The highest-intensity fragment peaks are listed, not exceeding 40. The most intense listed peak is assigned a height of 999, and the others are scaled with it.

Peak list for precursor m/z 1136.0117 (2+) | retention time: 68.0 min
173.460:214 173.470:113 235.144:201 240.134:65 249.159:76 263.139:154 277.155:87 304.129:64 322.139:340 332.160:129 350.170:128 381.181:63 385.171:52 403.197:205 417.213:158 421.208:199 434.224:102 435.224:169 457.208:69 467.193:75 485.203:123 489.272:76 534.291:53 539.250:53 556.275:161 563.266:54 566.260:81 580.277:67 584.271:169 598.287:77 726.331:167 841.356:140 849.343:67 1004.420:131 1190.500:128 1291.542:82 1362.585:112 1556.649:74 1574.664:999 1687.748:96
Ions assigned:
- 235.144: a2
- 249.159: internal YI-CO
- 263.139: b2
- 277.155: internal YI
- 304.129: internal SAY-H2O
- 322.139: internal SAY
- 332.160: b3-H2O
- 350.170: b3
- 385.171: internal PDAT
- 403.197: b4-H2O
- 421.208: b4
- 434.224: y4
- 435.224: internal SAYI
- 556.275: a5
- 563.266: y5
- 566.260: b5-H2O
- 584.271: b5
- 726.331: y6
- 841.356: y7
- 1004.420: y8
- 1190.500: y9
- 1291.542: y10
- 1362.585: y11
- 1556.649: y13-H2O
- 1574.664: y13
- 1687.748: y14
Proposed peptide: YVSAYIPDATWYDYETGEK
Confidence: 99%
Modified residues: none; Formula: C106H143N21O35; Calculated monoisotopic mass: 2270.0055 Da; Error: +1.5 ppm; Cleavages seen: 13 of 18; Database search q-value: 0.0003; Observed mass: 2270.009 Da; Order not shown by the fragments: Y1-V2, P7-D8, T16-K19

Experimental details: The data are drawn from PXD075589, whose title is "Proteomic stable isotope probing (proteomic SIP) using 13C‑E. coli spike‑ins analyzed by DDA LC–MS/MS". Benchmarking of proteomic stable isotope probing: peptides from E. coli grown with defined 13C enrichment (2%, 5%, 50%) were spiked into mouse fecal microbiome peptides at 10:1 or 100:1 ratios, in triplicate. The aim was to assess detection and atom% quantification of labeled peptides in a complex community background. Sample conditions: organism: mouse gut microbiome with Escherichia coli spike-in; material: feces peptides spiked with E. coli peptides; treatment: 13C-labeled E. coli peptide spike-in; dose: 2 atom% 13C. The protein sample was treated with trypsin for digestion. Recorded with HCD fragmentation (instrument: Orbitrap Fusion).